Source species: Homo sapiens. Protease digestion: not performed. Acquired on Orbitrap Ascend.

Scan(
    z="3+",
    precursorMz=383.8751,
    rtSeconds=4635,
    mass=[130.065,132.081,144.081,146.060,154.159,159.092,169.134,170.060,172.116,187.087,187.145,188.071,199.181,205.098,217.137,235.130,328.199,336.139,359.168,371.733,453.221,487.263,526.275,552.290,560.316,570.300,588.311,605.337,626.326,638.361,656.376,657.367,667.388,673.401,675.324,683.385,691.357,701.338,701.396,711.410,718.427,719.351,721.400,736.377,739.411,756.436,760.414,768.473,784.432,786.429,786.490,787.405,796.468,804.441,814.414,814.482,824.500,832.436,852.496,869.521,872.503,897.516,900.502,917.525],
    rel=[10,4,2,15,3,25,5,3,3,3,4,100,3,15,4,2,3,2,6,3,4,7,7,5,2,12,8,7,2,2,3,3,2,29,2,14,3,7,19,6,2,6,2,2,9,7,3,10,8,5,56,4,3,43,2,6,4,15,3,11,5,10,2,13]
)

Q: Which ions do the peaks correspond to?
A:
y1 205.098
y2 336.139
b3 359.168
b4 487.263
b5 588.311
b6 701.396
b7 814.482
y1-H2O 187.087
b4-H2O(2+) 235.130
b5-H2O 570.300
b6-H2O 683.385
b7-H2O 796.468
a5 560.316
a6 673.401
a7 786.490
imm. W 159.092

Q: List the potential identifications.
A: SRDKTIIMW
Confidence in the match: 0.99
Lower-ranked matches: n/a

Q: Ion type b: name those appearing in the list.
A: b3, b4, b5, b6 and b7.

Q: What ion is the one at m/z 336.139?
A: Ion: y2. m/z: 336.139. Corresponds to the last 2 residues (MW), charge 1+.